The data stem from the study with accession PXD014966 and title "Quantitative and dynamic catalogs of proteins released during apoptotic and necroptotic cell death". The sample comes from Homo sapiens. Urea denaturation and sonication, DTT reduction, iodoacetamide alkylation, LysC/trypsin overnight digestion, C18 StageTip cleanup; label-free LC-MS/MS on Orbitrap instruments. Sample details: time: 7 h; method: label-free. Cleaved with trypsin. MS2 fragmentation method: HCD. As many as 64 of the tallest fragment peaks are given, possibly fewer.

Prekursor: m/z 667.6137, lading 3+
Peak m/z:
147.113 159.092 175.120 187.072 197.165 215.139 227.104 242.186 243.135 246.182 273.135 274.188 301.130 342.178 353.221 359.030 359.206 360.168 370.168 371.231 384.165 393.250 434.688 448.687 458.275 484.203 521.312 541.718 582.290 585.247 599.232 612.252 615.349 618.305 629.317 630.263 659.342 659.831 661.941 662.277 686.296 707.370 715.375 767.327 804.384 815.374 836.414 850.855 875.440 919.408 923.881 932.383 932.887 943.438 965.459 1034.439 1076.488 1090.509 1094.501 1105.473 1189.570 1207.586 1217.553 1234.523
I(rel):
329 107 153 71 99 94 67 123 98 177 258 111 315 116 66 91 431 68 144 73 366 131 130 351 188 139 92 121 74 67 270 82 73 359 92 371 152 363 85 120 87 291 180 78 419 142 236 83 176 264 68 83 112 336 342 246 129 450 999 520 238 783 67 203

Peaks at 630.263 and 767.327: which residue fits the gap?
It works out to 137.064, which fits histidine (H) (residue mass 137.059).

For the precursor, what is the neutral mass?
The value is 1999.819 Da, the product of (m/z − 1.00728) and 3.

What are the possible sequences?
HYNTNHEADDWC[+57.0215]VPSR
Match confidence: 0.99

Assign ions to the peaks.
159.092 (immonium W); 175.120 (y1); 187.072 (AD internal); 273.135 (a2); 301.130 (b2); 342.178 (y3-17); 359.206 (y3); 384.165 (b6^2+); 448.687 (b7^2+); 458.275 (y4); 484.203 (b8^2+); 541.718 (b9^2+); 599.232 (b10^2+); 612.252 (b5-18); 618.305 (y5); 630.263 (b5); 661.941 (parent-17^3+); 662.277 (parent-17^3+ 13C); 686.296 (y11^2+); 767.327 (b6); 804.384 (y6); 850.855 (y14^2+); 919.408 (y7); 923.881 (y15-17^2+); 932.383 (y15^2+); 932.887 (y15^2+ 13C); 1034.439 (y8); 1105.473 (y9); 1234.523 (y10)
Probable co-eluting peptide: KLEEEGEQFVK (2+), giving 147.113 (y1); 242.186 (b2); 246.182 (y2); 371.231 (b3); 393.250 (y3); 521.312 (y4); 629.317 (b5); 707.370 (y6); 815.374 (b7); 836.414 (y7); 943.438 (b8); 965.459 (y8); 1090.509 (b9); 1094.501 (y9); 1189.570 (b10); 1207.586 (y10)